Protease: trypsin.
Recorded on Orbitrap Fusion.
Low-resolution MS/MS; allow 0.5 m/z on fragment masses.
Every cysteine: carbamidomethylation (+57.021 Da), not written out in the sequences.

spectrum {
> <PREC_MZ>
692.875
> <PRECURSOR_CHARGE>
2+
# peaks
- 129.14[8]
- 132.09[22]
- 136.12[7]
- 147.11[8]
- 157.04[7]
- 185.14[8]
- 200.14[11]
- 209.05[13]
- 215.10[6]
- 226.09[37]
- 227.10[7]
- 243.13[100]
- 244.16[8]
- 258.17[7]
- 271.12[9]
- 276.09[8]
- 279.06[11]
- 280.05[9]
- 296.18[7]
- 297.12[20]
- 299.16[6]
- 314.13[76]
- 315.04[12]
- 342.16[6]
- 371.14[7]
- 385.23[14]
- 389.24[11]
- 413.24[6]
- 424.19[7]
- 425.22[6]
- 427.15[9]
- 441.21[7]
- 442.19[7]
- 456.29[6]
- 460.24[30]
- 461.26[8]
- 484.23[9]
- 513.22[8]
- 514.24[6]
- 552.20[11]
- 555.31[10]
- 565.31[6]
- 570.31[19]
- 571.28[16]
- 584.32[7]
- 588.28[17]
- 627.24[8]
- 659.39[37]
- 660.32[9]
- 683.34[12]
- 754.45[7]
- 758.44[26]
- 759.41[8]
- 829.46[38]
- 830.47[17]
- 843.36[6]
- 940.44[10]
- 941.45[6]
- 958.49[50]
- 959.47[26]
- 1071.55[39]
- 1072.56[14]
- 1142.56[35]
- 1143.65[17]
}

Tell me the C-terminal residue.
Lysine (K)

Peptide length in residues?
Residues: 13.

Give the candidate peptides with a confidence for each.
#1 NQAIEAVAQALEK	very high

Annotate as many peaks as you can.
147.11: y1 +K, 276.09: y2 +E, 389.24: y3 +L, 460.24: y4 +A, 588.28: y5 +Q, 659.39: y6 +A, 758.44: y7 +V, 829.46: y8 +A, 958.49: y9 +E, 1071.55: y10 +I, 1142.56: y11 +A, 243.13: b2 +NQ, 314.13: b3 +A, 427.15: b4 +I, 627.24: b6 +EA, 129.14: y1-H2O, 258.17: y2-H2O, 570.31: y5-H2O, 940.44: y9-H2O, 226.09: b2-NH3, 296.18: b3-H2O, 297.12: b3-NH3, 215.10: a2, 461.26: y4 iso1, 660.32: y6 iso1, 759.41: y7 iso1, 830.47: y8 iso1, 959.47: y9 iso1, 1072.56: y10 iso1, 1143.65: y11 iso1

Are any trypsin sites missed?
Missed cleavages: none.

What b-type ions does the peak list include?
b2, b3, b4 and b6.

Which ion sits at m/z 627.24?
Peak at m/z 627.24, assigned b6: the first 6 residues (NQAIEA), charge 1+.

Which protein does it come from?
Gamma-glutamyl phosphate reductase (proA, Q112S1), residues 30 to 42.